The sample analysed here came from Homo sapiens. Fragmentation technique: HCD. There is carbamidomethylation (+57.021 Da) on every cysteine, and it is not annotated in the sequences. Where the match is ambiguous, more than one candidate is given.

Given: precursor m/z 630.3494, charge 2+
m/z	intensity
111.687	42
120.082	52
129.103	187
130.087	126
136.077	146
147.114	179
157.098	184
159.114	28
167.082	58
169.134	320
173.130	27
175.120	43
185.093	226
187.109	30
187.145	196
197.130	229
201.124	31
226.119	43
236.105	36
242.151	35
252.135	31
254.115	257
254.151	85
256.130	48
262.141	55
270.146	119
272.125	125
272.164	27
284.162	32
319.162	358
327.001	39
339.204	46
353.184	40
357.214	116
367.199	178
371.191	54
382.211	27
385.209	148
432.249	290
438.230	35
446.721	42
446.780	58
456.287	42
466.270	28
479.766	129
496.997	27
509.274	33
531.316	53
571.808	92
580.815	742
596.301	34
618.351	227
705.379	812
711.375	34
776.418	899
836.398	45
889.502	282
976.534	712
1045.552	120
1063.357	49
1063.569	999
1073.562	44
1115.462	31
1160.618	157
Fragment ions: 147.114 y1+, 262.141 y2+, 319.162 y3+, 432.249 y4+, 531.316 y5+, 618.351 y6+, 705.379 y7+, 776.418 y8+, 889.502 y9+, 976.534 y10+, 1063.569 y11+, 1160.618 y12+, 580.815 y12++, 197.130 b2+, 284.162 b3+, 371.191 b4+, 129.103 y1-H2O+, 130.087 y1-NH3+, 479.766 y10-H2O++, 1045.552 y11-H2O+, 571.808 y12-H2O++, 353.184 b4-H2O+, 466.270 b5-H2O+, 711.375 b8-H2O+, 169.134 a2+, 157.098 int. PS-CO, 159.114 int. SV-CO, 167.082 int. PS-H2O, 173.130 int. SL-CO, 185.093 int. PS, 187.109 int. SV, 201.124 int. SL, 254.115 int. PSS-H2O, 254.151 int. SLA-H2O, 272.125 int. PSS, 272.164 int. SLA, 357.214 int. SVLG, 385.209 int. PSSL
Best match: VPSSLASSVLGDK
Confidence in the match: very strong, 99%
Mods: none
Molecular formula: C54H94N14O20
Calculated monoisotopic mass: 1258.6769 Da
Cleavages seen: 12 of 12
Source protein: B-cell differentiation antigen CD72 (CD72, P21854)
Position in protein: 50-62
Taxon: Homo sapiens
Measured neutral mass: 1258.684 Da